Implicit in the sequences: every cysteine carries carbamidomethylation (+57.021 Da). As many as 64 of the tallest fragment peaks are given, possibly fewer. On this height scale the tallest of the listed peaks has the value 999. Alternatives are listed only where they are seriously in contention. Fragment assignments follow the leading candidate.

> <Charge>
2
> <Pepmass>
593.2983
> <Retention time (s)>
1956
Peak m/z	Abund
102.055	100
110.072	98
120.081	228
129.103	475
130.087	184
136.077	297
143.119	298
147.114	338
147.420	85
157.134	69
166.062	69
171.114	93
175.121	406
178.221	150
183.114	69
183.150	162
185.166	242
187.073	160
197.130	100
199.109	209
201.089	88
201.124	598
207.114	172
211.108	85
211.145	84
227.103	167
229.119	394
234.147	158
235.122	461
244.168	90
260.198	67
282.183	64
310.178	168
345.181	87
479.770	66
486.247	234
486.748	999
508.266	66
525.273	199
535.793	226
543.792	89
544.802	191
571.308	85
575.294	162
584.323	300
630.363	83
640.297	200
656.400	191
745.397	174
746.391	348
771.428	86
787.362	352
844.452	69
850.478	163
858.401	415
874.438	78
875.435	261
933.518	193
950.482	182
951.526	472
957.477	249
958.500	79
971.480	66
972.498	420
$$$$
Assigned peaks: 147.114 y1+, 234.147 y2+, 525.273 y4+, 640.297 y5+, 787.362 y6+, 858.401 y7+, 957.477 y8+, 229.119 b2+, 129.103 y1-H2O+, 130.087 y1-NH3+, 345.181 y3-NH3+, 211.108 b2-H2O+, 310.178 b3-H2O+, 102.055 a1+, 201.124 a2+, 120.081 imm. F, 136.077 imm. Y
Rank 1: EVVAFDYQSK (0.99)
Modified residues: none; Formula: C54H80N12O18; Calculated monoisotopic mass: 1184.5714 Da; Mass error: +9.0 ppm; Intensity explained: 34%; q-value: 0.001; Specificity: one end was not made by the enzyme; Order not fixed by the main ion series: E1-V2, Y7-Q8

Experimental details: Experimental condition: run type: standard; material: synthetic tryptic peptide pool. Mass spectrometer Orbitrap Fusion ETD, fragmentation HCD. Source: synthetic peptides.